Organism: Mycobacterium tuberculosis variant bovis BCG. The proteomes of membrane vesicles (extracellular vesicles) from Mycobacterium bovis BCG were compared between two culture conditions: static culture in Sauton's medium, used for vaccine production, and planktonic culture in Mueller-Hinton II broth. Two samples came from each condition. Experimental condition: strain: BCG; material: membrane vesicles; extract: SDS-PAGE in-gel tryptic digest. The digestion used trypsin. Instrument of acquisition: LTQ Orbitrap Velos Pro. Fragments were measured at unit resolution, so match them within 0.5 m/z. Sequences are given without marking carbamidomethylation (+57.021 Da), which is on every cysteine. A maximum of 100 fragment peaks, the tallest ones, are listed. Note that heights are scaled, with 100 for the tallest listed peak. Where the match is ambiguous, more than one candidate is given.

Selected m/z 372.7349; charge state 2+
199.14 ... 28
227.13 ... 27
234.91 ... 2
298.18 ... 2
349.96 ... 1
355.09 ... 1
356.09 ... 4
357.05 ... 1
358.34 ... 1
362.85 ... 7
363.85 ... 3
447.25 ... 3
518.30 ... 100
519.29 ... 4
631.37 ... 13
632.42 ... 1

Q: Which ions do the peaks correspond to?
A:
y4	447.25
y5	518.30
y6	631.37
b2	227.13
b3	298.18
a2	199.14
y5+i	519.29
y6+i	632.42

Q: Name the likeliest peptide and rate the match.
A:
* ILAQTAK [confident]

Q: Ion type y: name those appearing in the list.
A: y4, y5 and y6.

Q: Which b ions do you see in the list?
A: b2 and b3.